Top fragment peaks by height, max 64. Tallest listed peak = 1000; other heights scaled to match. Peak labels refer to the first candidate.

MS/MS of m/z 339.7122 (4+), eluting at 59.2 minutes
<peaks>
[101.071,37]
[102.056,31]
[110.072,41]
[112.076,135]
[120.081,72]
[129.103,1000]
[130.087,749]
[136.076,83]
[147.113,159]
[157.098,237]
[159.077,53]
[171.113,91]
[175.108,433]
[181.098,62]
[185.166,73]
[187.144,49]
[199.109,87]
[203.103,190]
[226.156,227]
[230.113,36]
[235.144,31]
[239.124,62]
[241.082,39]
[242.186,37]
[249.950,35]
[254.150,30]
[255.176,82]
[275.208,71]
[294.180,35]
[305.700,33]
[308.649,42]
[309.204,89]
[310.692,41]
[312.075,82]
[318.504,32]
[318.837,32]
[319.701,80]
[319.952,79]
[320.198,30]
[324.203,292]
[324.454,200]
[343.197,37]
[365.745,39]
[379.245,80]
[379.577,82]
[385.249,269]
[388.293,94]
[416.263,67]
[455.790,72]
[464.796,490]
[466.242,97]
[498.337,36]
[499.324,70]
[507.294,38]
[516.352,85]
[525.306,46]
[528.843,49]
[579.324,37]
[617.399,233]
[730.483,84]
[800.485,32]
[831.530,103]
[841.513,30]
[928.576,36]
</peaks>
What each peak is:
- y1+ +K, 147.113
- y2+ +K, 275.208
- y3+ +L, 388.293
- y4+ +Q, 516.352
- y5+ +T, 617.399
- y5++, 309.204
- y6+ +L, 730.483
- y6++, 365.745
- y7+ +T, 831.530
- y8+ +P, 928.576
- y8++, 464.796
- y9++ +K, 528.843
- y10+++ +P, 385.249
- b2+ +TT, 203.103
- b5+ +PKP, 525.306
- y1-H2O+, 129.103
- y1-NH3+, 130.087
- y4-H2O+, 498.337
- y4-NH3+, 499.324
- y8-H2O++, 455.790
- b5-H2O+, 507.294
- b5-H2O++, 254.150
- a2+, 175.108
- int TP-CO, 171.113
- int TP-H2O, 181.098
- int TP, 199.109
- int PK, 226.156
- int TQ, 230.113
- int LK, 242.186
- int LTQ, 343.197
- imm Q, 101.071
Candidate: TTPKPTLTQLKK [0.99]
Molecular formula: C61H110N16O18; Monoisotopic mass: 1354.8184 Da; Cleavages seen: 10 of 11; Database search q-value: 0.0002; Protein match: Deadenylation-dependent mRNA-decapping factor PAT1 (PAT1, P25644); Taxon: Saccharomyces cerevisiae; Neutral mass: 1354.820 Da; Order taken from the database: none

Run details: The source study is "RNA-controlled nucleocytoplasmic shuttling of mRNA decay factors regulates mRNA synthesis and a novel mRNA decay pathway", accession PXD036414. The sample analysed here came from Saccharomyces cerevisiae. Conditions of this sample: treatment: anti-FLAG pull-down (bait Xrn1-FLAG); extract: SDS-PAGE in-gel tryptic digest. The proteins were cleaved with trypsin. Fragmentation by HCD; spectra measured on Q Exactive.